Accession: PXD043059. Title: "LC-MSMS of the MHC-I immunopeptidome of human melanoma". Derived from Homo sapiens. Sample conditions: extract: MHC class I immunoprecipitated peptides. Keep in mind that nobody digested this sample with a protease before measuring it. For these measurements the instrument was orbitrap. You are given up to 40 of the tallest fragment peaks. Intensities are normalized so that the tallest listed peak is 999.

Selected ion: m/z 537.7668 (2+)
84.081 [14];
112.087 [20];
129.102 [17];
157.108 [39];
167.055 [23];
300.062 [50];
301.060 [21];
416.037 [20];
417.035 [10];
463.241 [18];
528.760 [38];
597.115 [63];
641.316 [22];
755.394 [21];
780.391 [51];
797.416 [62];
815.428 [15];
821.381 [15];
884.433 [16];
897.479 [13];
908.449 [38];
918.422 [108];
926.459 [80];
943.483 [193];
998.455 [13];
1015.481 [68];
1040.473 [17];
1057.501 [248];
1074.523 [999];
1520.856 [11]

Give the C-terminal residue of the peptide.
That is methionine (M).

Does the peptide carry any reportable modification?
No modification to report.

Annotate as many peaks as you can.
821.381 = y6; 918.422 = y7; 641.316 = b5; 797.416 = b6; 463.241 = b7++; 780.391 = b6-NH3; 908.449 = b7-NH3; 528.760 = precursor-H2O++; 1074.523 = precursor; 112.087 = immonium R-NH3

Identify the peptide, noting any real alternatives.
RPSYHRQM
Assignment confidence: 0.99

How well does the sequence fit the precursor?
The theoretical m/z is 537.7667, which gives an error of +0.2 ppm.

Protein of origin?
ETS translocation variant 5 (ETV5, P41161), residues 240 to 247.

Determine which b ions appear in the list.
b5, b6 and b7.